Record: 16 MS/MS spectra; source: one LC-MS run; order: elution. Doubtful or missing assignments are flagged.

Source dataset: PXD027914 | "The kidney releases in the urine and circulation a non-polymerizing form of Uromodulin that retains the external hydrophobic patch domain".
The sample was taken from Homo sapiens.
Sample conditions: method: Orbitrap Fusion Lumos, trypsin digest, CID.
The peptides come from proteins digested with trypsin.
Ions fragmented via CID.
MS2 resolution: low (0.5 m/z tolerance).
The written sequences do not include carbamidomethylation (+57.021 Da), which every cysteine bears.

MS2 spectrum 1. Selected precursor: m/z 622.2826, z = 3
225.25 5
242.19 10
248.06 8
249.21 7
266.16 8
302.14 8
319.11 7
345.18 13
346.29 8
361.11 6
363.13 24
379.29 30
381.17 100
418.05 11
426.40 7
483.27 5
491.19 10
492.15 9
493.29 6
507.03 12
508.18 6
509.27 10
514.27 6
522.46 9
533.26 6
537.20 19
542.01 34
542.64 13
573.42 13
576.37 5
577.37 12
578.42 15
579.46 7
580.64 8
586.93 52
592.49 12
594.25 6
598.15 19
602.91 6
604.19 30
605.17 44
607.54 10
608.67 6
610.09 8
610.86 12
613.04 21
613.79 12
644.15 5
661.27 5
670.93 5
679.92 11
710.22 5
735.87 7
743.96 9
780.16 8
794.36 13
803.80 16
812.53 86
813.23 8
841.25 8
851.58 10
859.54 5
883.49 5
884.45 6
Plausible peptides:
1) SPISTSQPTNQSMDDTR (weak)
Neutral mass: 1863.826 Da
Labelled peaks: b6 (573.42) | y15++ (841.25)

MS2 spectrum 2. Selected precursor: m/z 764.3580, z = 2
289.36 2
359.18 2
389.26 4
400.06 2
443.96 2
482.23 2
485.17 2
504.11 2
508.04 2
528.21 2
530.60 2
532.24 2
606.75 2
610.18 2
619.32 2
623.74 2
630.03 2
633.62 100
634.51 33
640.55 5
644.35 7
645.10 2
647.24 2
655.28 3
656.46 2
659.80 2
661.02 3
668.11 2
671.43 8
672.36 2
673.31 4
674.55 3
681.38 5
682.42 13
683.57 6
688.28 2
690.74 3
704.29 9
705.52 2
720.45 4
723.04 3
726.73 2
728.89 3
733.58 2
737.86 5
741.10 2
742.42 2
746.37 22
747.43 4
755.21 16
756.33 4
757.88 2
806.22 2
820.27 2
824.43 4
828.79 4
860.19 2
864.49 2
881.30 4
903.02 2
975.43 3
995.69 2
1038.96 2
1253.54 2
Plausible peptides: no reliable match
Neutral mass: 1526.701 Da

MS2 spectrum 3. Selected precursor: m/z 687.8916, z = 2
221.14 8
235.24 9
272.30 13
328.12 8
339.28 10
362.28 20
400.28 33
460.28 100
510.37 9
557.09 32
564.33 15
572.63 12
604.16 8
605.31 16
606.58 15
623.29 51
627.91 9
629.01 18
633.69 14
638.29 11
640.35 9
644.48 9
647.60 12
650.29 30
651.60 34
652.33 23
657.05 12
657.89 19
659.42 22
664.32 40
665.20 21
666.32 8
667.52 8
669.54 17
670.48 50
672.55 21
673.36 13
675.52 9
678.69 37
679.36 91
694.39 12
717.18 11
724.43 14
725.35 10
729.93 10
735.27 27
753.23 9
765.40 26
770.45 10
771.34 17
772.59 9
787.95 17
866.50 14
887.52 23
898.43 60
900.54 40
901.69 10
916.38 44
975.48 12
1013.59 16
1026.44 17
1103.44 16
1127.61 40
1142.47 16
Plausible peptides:
1) YVVISQGLDKPR (strong)
Formula: C62H103N17O18 | Intensity explained: 23% | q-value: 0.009 | From protein: Prolow-density lipoprotein receptor-related protein 1 (LRP1, Q07954) | Protein's organism: Homo sapiens | Neutral mass: 1373.769 Da
Labelled peaks: a2 (235.24) | y2 (272.30) | b3 (362.28) | y3 (400.28) | y10++ (557.09) | y11++ (606.58) | b6-H2O (672.55) | precursor-H2O++ (679.36) | y8 (900.54) | y8 M+1 (901.69) | b9 (975.48) | y9 (1013.59)

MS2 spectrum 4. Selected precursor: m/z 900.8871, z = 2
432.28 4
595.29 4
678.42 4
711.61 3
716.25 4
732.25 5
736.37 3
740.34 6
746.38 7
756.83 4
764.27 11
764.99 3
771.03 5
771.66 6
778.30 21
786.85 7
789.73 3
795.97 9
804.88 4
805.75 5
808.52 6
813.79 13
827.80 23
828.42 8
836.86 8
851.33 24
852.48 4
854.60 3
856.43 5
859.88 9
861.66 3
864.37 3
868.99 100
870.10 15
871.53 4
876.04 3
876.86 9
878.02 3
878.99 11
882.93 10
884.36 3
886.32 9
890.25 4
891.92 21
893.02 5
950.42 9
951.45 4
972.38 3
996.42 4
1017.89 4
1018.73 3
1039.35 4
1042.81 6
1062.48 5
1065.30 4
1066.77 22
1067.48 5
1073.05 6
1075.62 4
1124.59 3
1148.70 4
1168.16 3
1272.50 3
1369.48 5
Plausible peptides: no reliable match
Neutral mass: 1799.760 Da

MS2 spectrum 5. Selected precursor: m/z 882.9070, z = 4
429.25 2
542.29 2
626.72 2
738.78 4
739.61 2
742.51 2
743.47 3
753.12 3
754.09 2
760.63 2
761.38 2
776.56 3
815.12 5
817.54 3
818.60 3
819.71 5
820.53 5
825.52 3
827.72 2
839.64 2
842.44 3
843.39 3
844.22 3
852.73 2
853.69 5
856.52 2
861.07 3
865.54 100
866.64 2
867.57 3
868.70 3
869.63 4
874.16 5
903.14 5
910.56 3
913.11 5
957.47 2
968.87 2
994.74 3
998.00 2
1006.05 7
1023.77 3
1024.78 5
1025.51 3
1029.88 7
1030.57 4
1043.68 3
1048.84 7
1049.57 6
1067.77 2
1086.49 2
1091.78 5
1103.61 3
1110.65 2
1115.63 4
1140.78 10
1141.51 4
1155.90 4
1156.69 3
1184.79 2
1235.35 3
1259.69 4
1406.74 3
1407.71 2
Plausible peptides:
1) DDQGSTVGNGDQHPLGLDEDLLGPGVAEGEGAPTPN (weak)
Neutral mass: 3527.599 Da
Labelled peaks: nothing assigned

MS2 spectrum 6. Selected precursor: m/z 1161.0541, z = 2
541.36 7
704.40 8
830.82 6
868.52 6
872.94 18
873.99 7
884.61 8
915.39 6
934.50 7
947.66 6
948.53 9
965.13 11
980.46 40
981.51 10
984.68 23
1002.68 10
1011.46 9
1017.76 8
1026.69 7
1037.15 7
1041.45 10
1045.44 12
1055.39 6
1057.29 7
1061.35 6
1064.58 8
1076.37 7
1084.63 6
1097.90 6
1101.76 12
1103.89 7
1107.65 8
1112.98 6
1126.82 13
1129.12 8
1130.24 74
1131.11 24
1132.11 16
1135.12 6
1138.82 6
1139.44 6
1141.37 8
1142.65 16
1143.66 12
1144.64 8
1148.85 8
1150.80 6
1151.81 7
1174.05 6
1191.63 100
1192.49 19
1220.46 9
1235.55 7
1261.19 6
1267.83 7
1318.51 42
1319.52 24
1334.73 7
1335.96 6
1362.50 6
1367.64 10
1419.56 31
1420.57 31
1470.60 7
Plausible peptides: no reliable match
Neutral mass: 2320.094 Da

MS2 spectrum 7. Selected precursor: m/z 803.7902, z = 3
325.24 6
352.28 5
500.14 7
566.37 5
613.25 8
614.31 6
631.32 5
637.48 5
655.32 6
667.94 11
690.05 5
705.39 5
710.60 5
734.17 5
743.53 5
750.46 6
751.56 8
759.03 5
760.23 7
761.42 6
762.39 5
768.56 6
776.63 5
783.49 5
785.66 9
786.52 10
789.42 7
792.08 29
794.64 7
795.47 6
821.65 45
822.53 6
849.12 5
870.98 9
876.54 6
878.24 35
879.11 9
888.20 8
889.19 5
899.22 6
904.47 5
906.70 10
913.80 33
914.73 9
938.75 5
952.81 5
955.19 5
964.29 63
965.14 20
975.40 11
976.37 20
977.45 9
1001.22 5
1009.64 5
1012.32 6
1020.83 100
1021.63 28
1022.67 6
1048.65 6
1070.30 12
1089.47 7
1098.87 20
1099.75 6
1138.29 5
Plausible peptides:
1) VNGVLTALPVSVADGRISVAQGASK (strong)
Formula: C104H181N31O34 | Intensity explained: 46% | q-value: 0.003 | From protein: IgGFc-binding protein (FCGBP, Q9Y6R7) | Protein's organism: Homo sapiens | Neutral mass: 2408.349 Da
Labelled peaks: b4-H2O (352.28) | b6-H2O (566.37) | b7 (655.32) | b8-H2O (750.46) | b8-NH3 (751.56) | b8 (768.56) | y17++ (821.65) | y18++ (878.24) | y19++ (913.80) | y20++ (964.29) | y21++ (1020.83) | y22++ (1070.30) | y23++ (1098.87)

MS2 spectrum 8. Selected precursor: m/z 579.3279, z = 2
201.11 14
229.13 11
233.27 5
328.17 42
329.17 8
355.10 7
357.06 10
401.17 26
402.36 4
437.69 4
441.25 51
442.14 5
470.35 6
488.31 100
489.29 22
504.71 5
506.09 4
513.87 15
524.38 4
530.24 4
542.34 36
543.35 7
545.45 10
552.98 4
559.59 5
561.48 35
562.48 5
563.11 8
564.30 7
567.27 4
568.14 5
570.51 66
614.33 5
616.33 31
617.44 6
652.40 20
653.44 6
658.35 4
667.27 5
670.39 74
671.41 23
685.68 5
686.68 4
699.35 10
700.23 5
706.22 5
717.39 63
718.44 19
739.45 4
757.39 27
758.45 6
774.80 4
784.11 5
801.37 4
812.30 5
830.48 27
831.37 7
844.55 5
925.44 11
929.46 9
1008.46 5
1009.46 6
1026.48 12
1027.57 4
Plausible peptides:
1) DLVITQELAR (moderate)
Neutral mass: 1156.641 Da
Labelled peaks: a2 (201.11) | b2 (229.13) | b3 (328.17) | b4 (441.25) | b4 M+1 (442.14) | y4-H2O (470.35) | y4 (488.31) | y4 M+1 (489.29) | b5-H2O (524.38) | b5 (542.34) | b5 M+1 (543.35) | precursor-H2O++ (570.51) | y5 (616.33) | y5 M+1 (617.44) | b6-H2O (652.40) | b6 (670.39) | b6 M+1 (671.41) | y6-H2O (699.35) | y6-H2O M+1 (700.23) | y6 (717.39) | y6 M+1 (718.44) | y7 (830.48) | y7 M+1 (831.37) | y8 (929.46)

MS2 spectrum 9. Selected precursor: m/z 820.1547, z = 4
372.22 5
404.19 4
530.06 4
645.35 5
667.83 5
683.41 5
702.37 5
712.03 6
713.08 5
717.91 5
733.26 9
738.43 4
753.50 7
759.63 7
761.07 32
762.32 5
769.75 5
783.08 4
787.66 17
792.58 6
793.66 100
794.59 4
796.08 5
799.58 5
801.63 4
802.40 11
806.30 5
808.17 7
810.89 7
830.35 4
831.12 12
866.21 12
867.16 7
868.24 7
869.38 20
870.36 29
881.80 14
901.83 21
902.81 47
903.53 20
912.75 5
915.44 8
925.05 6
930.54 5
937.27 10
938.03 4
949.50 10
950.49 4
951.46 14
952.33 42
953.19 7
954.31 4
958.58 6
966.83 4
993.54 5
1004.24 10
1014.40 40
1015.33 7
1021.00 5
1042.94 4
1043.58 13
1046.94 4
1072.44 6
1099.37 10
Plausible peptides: not identified
Neutral mass: 3276.590 Da

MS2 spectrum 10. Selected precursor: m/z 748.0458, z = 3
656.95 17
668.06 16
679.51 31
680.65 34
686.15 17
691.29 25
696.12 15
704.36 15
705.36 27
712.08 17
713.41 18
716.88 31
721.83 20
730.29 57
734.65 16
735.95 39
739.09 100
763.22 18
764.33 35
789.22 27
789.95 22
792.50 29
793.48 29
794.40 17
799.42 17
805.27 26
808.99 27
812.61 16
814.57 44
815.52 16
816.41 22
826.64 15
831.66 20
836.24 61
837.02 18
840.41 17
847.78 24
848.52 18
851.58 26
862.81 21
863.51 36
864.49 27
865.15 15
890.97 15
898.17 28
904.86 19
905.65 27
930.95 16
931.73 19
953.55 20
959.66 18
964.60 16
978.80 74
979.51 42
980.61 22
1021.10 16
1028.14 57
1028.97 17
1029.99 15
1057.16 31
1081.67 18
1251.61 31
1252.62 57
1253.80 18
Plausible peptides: no reliable match
Neutral mass: 2241.116 Da

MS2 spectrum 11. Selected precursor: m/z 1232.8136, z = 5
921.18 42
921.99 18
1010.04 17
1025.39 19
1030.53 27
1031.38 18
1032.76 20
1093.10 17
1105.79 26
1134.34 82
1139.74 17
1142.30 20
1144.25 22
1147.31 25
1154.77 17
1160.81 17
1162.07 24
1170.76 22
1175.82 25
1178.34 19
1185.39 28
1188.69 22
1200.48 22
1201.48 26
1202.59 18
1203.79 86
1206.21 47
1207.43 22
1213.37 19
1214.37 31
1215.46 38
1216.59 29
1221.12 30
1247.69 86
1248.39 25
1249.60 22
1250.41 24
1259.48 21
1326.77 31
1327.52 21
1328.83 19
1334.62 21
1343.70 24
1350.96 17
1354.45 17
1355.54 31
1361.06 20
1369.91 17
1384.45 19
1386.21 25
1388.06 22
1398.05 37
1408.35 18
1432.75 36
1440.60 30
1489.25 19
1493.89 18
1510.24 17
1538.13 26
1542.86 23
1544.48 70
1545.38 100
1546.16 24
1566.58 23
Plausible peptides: unassigned
Neutral mass: 6159.032 Da

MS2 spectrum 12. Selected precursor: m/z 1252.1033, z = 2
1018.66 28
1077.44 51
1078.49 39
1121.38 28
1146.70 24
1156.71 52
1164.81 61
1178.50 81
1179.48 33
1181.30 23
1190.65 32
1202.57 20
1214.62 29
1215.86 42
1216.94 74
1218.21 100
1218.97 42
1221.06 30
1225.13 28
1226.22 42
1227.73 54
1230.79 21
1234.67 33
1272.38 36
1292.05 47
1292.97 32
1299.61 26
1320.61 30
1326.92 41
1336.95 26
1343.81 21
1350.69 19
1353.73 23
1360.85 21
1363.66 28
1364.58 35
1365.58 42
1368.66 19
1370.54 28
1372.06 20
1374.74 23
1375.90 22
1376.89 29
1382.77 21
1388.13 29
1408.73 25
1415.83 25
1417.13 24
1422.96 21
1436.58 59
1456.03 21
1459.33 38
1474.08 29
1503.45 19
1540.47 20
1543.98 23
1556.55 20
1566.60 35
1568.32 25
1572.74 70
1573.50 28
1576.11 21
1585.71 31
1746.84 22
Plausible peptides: no peptide assigned
Neutral mass: 2502.192 Da

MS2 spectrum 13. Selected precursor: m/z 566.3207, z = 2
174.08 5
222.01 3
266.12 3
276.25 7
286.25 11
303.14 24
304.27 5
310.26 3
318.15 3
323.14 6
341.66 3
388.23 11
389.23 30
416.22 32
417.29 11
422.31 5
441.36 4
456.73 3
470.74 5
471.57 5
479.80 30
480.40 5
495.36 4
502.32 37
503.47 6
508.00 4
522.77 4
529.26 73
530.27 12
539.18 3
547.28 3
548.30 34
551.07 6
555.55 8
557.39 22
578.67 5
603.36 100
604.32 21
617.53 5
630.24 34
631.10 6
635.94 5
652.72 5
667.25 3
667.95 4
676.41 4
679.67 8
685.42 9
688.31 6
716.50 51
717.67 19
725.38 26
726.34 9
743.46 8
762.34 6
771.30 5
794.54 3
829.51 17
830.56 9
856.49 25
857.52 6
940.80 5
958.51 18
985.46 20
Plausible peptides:
1) [+42.0106]-MELITILEK (very strong)
Formula: C51H90N10O16S | Intensity explained: 77% | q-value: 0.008 | From protein: Importin subunit beta-1 (KPNB1, Q14974) | Protein's organism: Homo sapiens | Neutral mass: 1130.627 Da
Labelled peaks: b1 (174.08) | y2 (276.25) | b2 (303.14) | a3 (388.23) | y3 (389.23) | b3 (416.22) | b3 M+1 (417.29) | y8++ (479.80) | y4 (502.32) | y4 M+1 (503.47) | b4 (529.26) | b4 M+1 (530.27) | precursor-H2O++ (557.39) | y5 (603.36) | y5 M+1 (604.32) | b5 (630.24) | b5 M+1 (631.10) | y6 (716.50) | y6 M+1 (717.67) | b6-H2O (725.38) | b6-H2O M+1 (726.34) | b6 (743.46) | y7 (829.51) | y7 M+1 (830.56) | b7 (856.49) | b7 M+1 (857.52) | y8 (958.51) | b8 (985.46)

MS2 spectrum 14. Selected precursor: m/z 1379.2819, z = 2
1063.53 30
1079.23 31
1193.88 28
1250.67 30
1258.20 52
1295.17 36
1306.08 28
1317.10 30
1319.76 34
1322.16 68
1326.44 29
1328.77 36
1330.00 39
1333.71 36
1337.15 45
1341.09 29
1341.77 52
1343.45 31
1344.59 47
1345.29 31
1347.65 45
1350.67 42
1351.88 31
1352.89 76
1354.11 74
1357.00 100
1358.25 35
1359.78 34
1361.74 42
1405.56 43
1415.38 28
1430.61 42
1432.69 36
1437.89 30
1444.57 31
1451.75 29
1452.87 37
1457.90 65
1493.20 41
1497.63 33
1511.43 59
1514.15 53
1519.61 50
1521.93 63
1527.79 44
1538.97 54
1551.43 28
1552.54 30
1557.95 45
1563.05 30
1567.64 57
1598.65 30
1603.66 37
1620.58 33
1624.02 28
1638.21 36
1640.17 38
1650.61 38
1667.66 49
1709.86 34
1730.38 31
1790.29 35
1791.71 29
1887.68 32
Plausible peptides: unidentified
Neutral mass: 2756.549 Da

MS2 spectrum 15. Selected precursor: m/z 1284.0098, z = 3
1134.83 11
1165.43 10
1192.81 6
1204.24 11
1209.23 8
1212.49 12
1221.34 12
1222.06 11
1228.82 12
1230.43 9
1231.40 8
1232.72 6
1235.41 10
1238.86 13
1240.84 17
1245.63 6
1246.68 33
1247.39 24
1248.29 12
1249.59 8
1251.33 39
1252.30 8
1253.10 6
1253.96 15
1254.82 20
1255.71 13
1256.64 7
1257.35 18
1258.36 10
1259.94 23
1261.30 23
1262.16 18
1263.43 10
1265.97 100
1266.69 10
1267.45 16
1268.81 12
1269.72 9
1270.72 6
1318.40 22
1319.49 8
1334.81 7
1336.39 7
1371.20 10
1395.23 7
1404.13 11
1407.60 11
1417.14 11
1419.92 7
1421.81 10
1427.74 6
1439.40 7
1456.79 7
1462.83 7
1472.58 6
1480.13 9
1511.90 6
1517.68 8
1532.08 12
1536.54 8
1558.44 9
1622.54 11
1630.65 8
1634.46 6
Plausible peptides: none found
Neutral mass: 3849.008 Da

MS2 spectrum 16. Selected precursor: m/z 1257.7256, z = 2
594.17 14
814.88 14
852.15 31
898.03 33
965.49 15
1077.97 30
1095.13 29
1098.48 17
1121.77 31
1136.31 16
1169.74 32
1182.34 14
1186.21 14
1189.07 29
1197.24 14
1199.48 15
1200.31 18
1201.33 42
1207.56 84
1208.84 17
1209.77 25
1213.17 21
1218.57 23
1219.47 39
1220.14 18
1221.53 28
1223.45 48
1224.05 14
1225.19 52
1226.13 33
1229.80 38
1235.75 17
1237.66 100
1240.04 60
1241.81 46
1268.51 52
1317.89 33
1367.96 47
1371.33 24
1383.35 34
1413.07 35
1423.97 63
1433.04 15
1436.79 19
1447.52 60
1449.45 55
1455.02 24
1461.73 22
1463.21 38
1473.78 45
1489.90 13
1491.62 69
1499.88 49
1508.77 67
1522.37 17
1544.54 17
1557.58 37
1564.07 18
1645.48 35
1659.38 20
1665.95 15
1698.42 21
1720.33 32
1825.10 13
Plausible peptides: unassigned
Neutral mass: 2513.437 Da